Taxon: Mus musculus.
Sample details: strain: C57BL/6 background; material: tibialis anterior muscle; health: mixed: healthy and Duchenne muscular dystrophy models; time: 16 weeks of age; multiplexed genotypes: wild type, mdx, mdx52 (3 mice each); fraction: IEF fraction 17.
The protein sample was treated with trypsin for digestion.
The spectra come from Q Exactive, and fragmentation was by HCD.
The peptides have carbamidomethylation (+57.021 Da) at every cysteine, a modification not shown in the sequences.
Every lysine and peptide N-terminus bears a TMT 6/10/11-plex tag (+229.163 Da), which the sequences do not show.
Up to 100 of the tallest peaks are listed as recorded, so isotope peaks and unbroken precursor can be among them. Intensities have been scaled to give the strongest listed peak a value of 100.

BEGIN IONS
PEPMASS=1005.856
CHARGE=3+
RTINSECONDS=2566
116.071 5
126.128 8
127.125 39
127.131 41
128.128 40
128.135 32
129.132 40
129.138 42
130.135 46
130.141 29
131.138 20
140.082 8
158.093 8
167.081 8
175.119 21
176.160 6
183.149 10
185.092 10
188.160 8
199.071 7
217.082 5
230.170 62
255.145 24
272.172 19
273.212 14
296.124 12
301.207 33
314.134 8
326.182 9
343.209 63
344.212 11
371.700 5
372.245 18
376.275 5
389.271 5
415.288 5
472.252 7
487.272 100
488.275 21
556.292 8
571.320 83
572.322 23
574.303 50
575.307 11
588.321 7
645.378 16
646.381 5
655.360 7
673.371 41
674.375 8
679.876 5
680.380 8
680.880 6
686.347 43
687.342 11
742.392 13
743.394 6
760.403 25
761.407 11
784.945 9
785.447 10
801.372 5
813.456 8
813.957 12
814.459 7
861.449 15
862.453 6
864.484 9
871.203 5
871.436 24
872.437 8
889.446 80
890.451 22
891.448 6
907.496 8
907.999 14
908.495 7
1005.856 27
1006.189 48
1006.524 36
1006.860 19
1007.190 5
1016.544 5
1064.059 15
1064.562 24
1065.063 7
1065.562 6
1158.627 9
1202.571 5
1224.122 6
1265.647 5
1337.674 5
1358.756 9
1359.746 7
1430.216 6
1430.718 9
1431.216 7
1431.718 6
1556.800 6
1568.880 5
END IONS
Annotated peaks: 175.119 y1 +R, 272.172 y2 +P, 343.209 y3 +A, 472.252 y4 +E, 571.320 y5 +V, 686.347 y6 +D, 801.372 y7 +D, 1158.627 y8 +K, 1358.756 y10 +TV, 679.876 y10 2+, 1568.880 y12 +PI, 784.945 y12 2+, 813.456 y13 2+ +G, 907.496 y15 2+ +ST, 1064.059 y18 2+ +PSE, 301.207 b1 +A, 372.245 b2 +A, 487.272 b3 +D, 574.303 b4 +S, 673.371 b5 +V, 760.403 b6 +S, 889.446 b7 +E, 1202.571 b10 +PSE, 158.093 y1-NH3, 255.145 y2-NH3, 326.182 y3-NH3, 556.292 b4-H2O, 655.360 b5-H2O, 742.392 b6-H2O, 871.436 b7-H2O, 273.212 a1, 645.378 a5, 861.449 a7, 1005.856 prec 3+, 167.081 int PS-H2O, 185.092 int PS, 199.071 int SE-H2O, 217.082 int SE, 296.124 int SEP-H2O, 314.134 int SEP, 588.321 int KDD, 230.170 tag ion, 126.128 tag reporter, 127.125 tag reporter, 127.131 tag reporter, 128.128 tag reporter, 128.135 tag reporter, 129.132 tag reporter, 129.138 tag reporter, 130.135 tag reporter, 130.141 tag reporter, 131.138 tag reporter, 344.212 y3 isotope, 488.275 b3 isotope, 572.322 y5 isotope, 575.307 b4 isotope, 646.381 a5 isotope, 674.375 b5 isotope, 680.380 y10 2+ isotope, 680.880 y10 2+ 2nd isotope, 743.394 b6-H2O isotope, 761.407 b6 isotope, 785.447 y12 2+ isotope, 813.957 y13 2+ isotope, 814.459 y13 2+ 2nd isotope, 862.453 a7 isotope, 872.437 b7-H2O isotope, 890.451 b7 isotope, 891.448 b7 2nd isotope, 907.999 y15 2+ isotope, 908.495 y15 2+ 2nd isotope, 1006.189 prec 3+ isotope, 1006.524 prec 3+ 2nd isotope, 1006.860 prec 3+ 3rd isotope, 1064.562 y18 2+ isotope, 1065.063 y18 2+ 2nd isotope, 1065.562 y18 2+ 3rd isotope
Proposed peptide: AADSVSEPSESTGPITVKDDVEAPR 99%
Mods: only the fixed ones
Calculated mass: 3014.5450 Da
Explained intensity: 91%
From protein: Titin (Ttn, A2ASS6)
Residues: 27553-27577
Taxon: Mus musculus
Order not fixed by the main ion series: P8-E10, S11-T12, P14-I15, T16-V17